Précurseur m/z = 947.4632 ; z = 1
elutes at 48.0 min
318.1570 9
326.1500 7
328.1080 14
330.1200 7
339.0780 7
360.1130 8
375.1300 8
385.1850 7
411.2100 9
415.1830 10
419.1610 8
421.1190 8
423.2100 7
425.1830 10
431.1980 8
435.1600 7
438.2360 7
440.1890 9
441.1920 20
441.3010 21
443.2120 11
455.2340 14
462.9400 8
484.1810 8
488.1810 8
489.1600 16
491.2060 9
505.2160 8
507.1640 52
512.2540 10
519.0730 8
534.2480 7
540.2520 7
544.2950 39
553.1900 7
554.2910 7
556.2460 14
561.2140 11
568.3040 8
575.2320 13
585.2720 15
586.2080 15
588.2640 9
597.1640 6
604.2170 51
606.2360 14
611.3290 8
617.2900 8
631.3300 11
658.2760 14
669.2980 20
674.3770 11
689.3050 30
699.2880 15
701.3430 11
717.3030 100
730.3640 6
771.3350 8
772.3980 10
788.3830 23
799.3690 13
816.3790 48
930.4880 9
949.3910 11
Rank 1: FEDDPLVL 0.99
Modified residues: none
Calculated monoisotopic mass: 946.4648 Da
Bond coverage: 4 of 7
From protein: 17S U2 SnRNP complex component HTATSF1 (HTATSF1, O43719)
Taxon: Homo sapiens
Order taken from the database: F1-D4
Peak labels: 717.30 (b6+), 507.16 (b4+), 604.22 (b5+), 816.38 (b7+), 689.31 (a6+), 788.38 (a7+), 441.30 (y4+), 441.19 (DDPL internal), 489.16 (b4-H2O+), 586.21 (b5-H2O+), 699.29 (b6-H2O+), 328.11 (DDP internal)

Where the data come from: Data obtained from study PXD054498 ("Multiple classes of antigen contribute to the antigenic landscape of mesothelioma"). Sample from Homo sapiens. The sample: material: pleural effusion cells; clinical group: epithelioid malignant pleural mesothelioma; extract: HLA class I peptides (W6/32 immunoprecipitation). Data were acquired on peptides that had not been treated with a protease. These spectra were measured on Bruker Daltonics timsTOF series.